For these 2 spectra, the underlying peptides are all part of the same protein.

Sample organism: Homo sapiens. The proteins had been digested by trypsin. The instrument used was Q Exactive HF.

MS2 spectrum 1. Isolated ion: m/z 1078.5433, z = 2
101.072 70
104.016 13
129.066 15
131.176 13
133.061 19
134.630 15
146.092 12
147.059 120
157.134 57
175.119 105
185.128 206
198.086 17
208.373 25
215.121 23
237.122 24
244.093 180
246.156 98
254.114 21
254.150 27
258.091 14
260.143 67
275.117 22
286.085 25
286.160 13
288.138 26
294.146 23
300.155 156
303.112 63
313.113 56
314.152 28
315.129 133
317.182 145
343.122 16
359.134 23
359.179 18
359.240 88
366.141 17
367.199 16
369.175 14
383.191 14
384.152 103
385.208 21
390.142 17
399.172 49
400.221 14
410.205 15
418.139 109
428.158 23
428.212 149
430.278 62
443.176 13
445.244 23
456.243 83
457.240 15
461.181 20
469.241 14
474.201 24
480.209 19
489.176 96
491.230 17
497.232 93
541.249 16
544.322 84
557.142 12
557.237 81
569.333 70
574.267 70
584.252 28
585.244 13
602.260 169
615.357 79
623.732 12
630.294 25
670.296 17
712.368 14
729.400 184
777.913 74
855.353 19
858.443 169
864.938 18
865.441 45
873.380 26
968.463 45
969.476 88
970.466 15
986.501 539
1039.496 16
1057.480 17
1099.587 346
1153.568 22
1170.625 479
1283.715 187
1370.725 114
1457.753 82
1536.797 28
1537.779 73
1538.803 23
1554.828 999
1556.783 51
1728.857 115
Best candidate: IADQC[+71.0371]PSSLAIQENANALAR, 90%
Annotation: 175.119 y_1, 246.156 y_2, 359.240 y_3, 430.278 y_4, 544.322 y_5, 615.357 y_6, 729.400 y_7, 858.443 y_8, 986.501 y_9, 1099.587 y_10, 1170.625 y_11, 1283.715 y_12, 1370.725 y_13, 1554.828 y_15, 777.913 y_15^2+, 1728.857 y_16, 864.938 y_16^2+, 185.128 b_2, 300.155 b_3, 428.212 b_4, 602.260 b_5, 873.380 b_8, 712.368 y_7-NH3, 969.476 y_9-NH3, 1536.797 y_15-H2O, 410.205 b_4-H2O, 584.252 b_5-H2O, 1039.496 b_10-H2O, 1153.568 b_11-NH3, 157.134 a_2, 400.221 a_4, 574.267 a_5, 244.093 internal DQ, 275.117 internal QC[+71.0371]-CO, 303.112 internal QC[+71.0371], 315.129 internal ADQ, 385.208 internal PSSL, 418.139 internal DQC[+71.0371], 456.243 internal PSSLA, 489.176 internal ADQC[+71.0371], 569.333 internal PSSLAI, 101.072 imm Q

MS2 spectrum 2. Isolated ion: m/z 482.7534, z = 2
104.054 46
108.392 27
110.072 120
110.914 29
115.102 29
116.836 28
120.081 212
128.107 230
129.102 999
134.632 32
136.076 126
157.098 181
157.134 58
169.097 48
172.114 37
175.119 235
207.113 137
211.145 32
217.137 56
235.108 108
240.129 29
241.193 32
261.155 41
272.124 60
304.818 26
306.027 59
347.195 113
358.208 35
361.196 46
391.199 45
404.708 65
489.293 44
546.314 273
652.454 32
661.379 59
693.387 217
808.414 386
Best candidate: GVDFGKWR, 99%
Annotation: 175.119 y_1, 361.196 y_2, 489.293 y_3, 546.314 y_4, 693.387 y_5, 347.195 y_5^2+, 808.414 y_6, 404.708 y_6^2+, 157.098 b_2, 272.124 b_3, 129.102 a_2, 120.081 imm F

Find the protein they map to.
Fructose-bisphosphate aldolase B (ALDOB, P05062).

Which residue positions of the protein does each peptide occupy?
GVDFGKWR (142-149), IADQCPSSLAIQENANALAR (154-173).

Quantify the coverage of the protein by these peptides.
8% (28 of 364 residues).